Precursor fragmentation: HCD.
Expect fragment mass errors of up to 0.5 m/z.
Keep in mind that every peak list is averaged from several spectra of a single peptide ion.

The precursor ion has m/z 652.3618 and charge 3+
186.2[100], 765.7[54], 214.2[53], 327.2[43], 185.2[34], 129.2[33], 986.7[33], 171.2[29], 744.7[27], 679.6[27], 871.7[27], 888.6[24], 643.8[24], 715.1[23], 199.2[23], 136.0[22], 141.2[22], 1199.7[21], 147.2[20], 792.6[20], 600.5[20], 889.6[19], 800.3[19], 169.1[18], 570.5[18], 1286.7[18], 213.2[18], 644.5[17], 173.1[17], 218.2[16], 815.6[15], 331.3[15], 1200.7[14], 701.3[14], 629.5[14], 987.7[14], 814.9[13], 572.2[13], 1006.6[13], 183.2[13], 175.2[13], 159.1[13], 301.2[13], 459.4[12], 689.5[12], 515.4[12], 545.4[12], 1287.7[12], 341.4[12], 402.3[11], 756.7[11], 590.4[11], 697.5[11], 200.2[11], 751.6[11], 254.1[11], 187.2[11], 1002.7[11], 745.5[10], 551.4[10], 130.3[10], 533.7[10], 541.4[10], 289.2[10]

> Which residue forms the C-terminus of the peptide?
Lysine [K].

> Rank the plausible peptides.
NVLVTAASGGVGHYAVQLAK
Confidence in the match: 0.99
Runners-up: n/a

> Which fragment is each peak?
129.2: y1-H2O
147.2: y1
186.2: a2
214.2: b2
218.2: y2
327.2: b3
331.3: y3
459.4: y4
541.4: y5-NH3
572.2: y11++
600.5: y12++
629.5: y6
643.8: y13++
679.6: y14++
715.1: y15++
765.7: y16++
792.6: y7
814.9: y17++
871.7: y18++
986.7: y9
987.7: y9 M+1
1199.7: y12
1200.7: y12 M+1
1286.7: y13
1287.7: y13 M+1

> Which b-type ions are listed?
b2 and b3.